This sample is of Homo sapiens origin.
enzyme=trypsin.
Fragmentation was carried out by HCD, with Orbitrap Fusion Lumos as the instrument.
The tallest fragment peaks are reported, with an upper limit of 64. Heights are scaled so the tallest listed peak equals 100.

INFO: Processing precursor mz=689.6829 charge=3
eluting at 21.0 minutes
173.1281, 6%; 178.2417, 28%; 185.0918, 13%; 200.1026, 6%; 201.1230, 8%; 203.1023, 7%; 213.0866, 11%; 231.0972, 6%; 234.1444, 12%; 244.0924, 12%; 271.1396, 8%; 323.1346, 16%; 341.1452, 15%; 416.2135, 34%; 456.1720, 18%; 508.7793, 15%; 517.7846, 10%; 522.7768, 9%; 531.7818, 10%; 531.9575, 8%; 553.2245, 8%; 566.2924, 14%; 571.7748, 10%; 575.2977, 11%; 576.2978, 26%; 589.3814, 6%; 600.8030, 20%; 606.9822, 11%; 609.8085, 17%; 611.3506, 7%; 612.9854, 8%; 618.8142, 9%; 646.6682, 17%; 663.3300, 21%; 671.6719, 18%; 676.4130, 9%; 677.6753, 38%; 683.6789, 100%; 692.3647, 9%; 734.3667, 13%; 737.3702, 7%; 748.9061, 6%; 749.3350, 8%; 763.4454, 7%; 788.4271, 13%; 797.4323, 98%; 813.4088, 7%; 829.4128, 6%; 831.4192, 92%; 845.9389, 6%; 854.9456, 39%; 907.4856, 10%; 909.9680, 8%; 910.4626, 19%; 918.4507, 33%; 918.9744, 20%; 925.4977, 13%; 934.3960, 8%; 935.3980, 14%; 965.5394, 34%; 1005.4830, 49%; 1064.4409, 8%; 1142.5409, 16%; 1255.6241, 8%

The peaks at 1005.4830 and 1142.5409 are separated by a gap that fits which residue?
A residue mass of 137.0589, that of histidine (H), matches the observed gap of 137.0579.

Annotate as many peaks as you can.
y2 234.14
y6 576.30
y7 663.33
y8 734.37
y9 831.42
y9^2 416.21
y10 918.45
y11 1005.48
y12 1142.54
y12^2 571.77
y13 1255.62
y14^2 692.36
y15^2 748.91
y16^2 797.43
y17^2 854.95
y18^2 918.97
y18^3 612.99
y19^3 646.67
b2 231.10
b8 925.50
b9^2 531.78
b10^2 575.30
b11^2 618.81
y9-H2O 813.41
y16-H2O^2 788.43
y17-H2O^2 845.94
y18-H2O^2 909.97
y18-NH3^2 910.46
b2-H2O 213.09
b3-H2O 341.15
b4-H2O 456.17
b5-H2O 553.22
b8-H2O 907.49
b9-H2O^2 522.78
b10-H2O^2 566.29
b11-H2O^2 609.81
b14-H2O^2 737.37
b16-H2O^2 829.41
a2 203.10
p-H2O^3 683.68
internal SP 185.09
internal QD 244.09
internal PLKLH 589.38
internal PLKLHS 676.41

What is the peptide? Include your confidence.
ETQDPLKLHSSPASPSSASK
Confidence: 0.99